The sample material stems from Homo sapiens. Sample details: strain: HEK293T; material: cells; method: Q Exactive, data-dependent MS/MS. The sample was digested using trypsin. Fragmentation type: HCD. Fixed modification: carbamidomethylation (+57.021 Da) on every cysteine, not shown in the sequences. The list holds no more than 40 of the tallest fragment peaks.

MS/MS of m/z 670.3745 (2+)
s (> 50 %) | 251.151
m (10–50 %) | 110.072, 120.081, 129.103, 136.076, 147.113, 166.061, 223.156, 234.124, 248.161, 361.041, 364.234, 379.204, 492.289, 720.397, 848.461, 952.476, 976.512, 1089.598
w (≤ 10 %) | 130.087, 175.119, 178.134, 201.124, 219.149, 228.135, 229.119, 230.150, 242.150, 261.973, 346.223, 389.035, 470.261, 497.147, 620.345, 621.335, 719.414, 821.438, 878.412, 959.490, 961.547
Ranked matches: {"LHLQEVQLMTK": 0.99}
Modified residues: none; Theoretical neutral mass: 1338.7330 Da; Explained intensity: 72%; Backbone bonds with an ion: 9 of 10; Protein match: Centromere protein F (CENPF, P49454); Position in protein: 1811-1821; Residues whose order the peaks leave open: L1-H2
Annotation: 251.151 is b2; 1089.598 is y9; 364.234 is b3; 223.156 is a2; 110.072 is Imm-H; 976.512 is y8; 248.161 is y2; 848.461 is b7; 720.397 is b6; 147.113 is y1; 129.103 is y1-H2O; 492.289 is b4; 379.204 is y3; 621.335 is b5; 959.490 is y8-NH3; 719.414 is y6; 961.547 is b8; 620.345 is y5; 130.087 is y1-NH3; 229.119 is EV internal; 242.150 is LQ internal; 470.261 is LQEV internal; 228.135 is VQ internal; 201.124 is EV-CO internal; 230.150 is y2-H2O; 346.223 is b3-H2O